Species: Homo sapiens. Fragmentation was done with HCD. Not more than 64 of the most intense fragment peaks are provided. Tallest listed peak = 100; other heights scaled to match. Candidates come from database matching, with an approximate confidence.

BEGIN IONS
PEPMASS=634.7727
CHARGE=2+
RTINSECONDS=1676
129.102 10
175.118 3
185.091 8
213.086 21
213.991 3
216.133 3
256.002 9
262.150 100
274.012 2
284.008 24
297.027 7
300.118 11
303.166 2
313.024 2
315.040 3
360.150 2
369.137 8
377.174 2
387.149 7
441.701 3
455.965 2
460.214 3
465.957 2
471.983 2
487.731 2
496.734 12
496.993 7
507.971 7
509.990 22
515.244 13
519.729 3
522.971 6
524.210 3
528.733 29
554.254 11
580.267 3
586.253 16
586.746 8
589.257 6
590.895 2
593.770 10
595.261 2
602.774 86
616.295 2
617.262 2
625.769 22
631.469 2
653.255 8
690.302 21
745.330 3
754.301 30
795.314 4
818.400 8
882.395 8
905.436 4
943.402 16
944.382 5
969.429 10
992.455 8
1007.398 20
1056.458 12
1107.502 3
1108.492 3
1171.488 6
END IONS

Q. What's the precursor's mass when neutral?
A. 1267.531 Da, from (m/z − 1.00728) × 2.

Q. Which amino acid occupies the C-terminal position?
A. Arginine (R)

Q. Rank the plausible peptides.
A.
  PDSSKTEM[Oxidation]DSR (99%)

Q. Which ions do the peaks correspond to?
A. 175.118 [y1]; 185.091 [a2]; 213.086 [b2]; 216.133 [int. SK]; 262.150 [y2]; 300.118 [b3]; 303.166 [int. SSK]; 360.150 [y3-NH3]; 369.137 [b4-H2O]; 377.174 [y3]; 387.149 [b4]; 441.701 [y7^2]; 460.214 [y4-CH4SO]; 496.734 [y9-CH4SO^2]; 515.244 [b5]; 519.729 [y9-H2O^2]; 524.210 [y4]; 528.733 [y9^2]; 586.253 [y10^2]; 589.257 [y5-CH4SO]; 602.774 [prec-CH4SO^2]; 616.295 [b6]; 625.769 [prec-H2O^2]; 653.255 [y5]; 690.302 [y6-CH4SO]; 745.330 [b7]; 754.301 [y6]; 818.400 [y7-CH4SO]; 882.395 [y7]; 943.402 [b9-CH4SO]; 969.429 [y8]; 992.455 [y9-CH4SO]; 1007.398 [b9]; 1056.458 [y9]; 1171.488 [y10]

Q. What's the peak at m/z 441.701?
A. m/z 441.701 is labelled y7^2, which refers to the last 7 residues (KTEMDSR), charge 2+.

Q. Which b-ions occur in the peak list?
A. b2, b3, b4, b5, b6, b7 and b9.

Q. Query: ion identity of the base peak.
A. The signal at m/z 262.150 corresponds to y2, namely the last 2 residues (SR), charge 1+.

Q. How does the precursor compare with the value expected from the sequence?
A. m/z (calc) = 634.7748; error = -3.3 ppm.